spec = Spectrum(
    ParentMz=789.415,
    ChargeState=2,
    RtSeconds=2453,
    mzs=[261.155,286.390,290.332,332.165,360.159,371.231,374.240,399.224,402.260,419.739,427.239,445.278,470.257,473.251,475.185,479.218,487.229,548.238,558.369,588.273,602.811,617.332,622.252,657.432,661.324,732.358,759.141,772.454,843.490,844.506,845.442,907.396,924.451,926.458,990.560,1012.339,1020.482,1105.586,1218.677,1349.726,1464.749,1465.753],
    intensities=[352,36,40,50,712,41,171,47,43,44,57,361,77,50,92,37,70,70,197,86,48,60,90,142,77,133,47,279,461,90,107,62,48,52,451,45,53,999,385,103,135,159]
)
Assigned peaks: 261.155 [y2], 332.165 [a3], 360.159 [b3], 374.240 [y3], 399.224 [internal-ADVI], 445.278 [y4], 473.251 [b4], 475.185 [internal-DMLD], 558.369 [y5], 588.273 [b5], 657.432 [y6], 772.454 [y7], 843.490 [y8], 990.560 [y9], 1020.482 [b9], 1105.586 [y10], 1218.677 [y11], 1349.726 [y12], 1464.749 [y13], 1465.753 [y13 M+1]
Candidate sequences:
1. IDMLDFADVIAINK (confidence 0.99)
Modified residues: none
Chemical formula: C71H116N16O22S
Calculated monoisotopic mass: 1576.8171 Da
Explained intensity: 79%
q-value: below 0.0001
Source protein: Fused isobutyryl-CoA mutase (icmF, Q1DA41)
Protein's organism: Myxococcus xanthus
Neutral mass: 1576.815 Da
Order not fixed by the main ion series: N13-K14

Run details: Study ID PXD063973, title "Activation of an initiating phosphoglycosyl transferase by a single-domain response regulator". The sample was taken from Myxococcus xanthus DK 1622. Sample details: strain: DK1622 background; material: cells. For digestion, trypsin was used. Mass spectrometer: Orbitrap Exploris 480. Fragmentation method: HCD.